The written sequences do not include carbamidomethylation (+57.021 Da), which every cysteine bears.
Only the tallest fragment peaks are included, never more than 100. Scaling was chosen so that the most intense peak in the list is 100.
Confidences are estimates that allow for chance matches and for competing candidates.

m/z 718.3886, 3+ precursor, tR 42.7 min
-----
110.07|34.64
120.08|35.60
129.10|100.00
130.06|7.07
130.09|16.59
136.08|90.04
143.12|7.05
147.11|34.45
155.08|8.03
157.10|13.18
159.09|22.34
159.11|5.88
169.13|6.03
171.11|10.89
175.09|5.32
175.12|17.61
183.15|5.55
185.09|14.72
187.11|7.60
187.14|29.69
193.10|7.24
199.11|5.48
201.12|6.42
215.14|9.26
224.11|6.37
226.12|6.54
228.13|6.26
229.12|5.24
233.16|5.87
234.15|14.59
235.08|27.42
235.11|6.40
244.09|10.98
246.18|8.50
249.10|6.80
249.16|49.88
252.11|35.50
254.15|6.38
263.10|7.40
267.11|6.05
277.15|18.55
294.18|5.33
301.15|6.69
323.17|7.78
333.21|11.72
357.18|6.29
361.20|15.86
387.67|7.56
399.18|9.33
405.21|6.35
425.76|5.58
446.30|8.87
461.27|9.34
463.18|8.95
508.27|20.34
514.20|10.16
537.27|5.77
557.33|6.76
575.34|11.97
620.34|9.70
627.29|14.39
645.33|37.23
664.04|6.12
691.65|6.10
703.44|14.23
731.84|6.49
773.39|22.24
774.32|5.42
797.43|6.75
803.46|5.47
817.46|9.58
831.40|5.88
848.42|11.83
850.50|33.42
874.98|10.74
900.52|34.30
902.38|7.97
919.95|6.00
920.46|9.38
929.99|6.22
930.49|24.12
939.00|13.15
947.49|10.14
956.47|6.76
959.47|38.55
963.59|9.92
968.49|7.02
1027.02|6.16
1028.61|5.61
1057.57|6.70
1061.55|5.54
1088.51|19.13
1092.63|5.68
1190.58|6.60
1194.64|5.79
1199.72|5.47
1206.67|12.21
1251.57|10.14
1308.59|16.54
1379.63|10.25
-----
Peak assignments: 147.11: y1+; 246.18: y2+; 333.21: y3+; 446.30: y4+; 575.34: y5+; 703.44: y6+; 850.50: y7+; 425.76: y7++; 963.59: y8+; 1092.63: y9+; 1206.67: y10+; 817.46: y14++; 874.98: y15++; 939.00: y16++; 664.04: y17+++; 277.15: b2+; 405.21: b3+; 848.42: b7+; 947.49: b8+; 1190.58: b10+; 129.10: y1-H2O+; 130.09: y1-NH3+; 215.14: y4-NH3++; 557.33: y5-H2O+; 929.99: y16-H2O++; 930.49: y16-NH3++; 249.16: a2+; 357.18: int LQD; 120.08: immonium F; 136.08: immonium Y
Suggested sequence: YLQDKEAVNELFKEISVK, probability 0.99
Mods: none | Formula: C98H157N23O31 | Theoretical neutral mass: 2152.1416 Da | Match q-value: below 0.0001 | Source protein: Large ribosomal subunit protein bL17 (rplQ, A0A2D3L617) | Protein positions: 69-86 | Protein's organism: Prevotella intermedia | Observed mass: 2152.144 Da

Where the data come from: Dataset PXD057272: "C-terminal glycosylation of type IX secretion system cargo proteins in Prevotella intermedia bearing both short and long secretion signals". The analysed material came from Prevotella intermedia ATCC 25611 = DSM 20706. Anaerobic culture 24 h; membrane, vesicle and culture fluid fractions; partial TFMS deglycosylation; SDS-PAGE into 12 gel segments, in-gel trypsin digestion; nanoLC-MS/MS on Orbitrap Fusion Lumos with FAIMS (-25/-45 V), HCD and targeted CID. Conditions of this sample: strain: ATCC 25611; medium: brain-heart infusion and tryptic soy broth with hemin, vitamin K and cysteine; time: 24 h growth. The protein sample was treated with trypsin for digestion. The spectra were recorded on Orbitrap Fusion Lumos.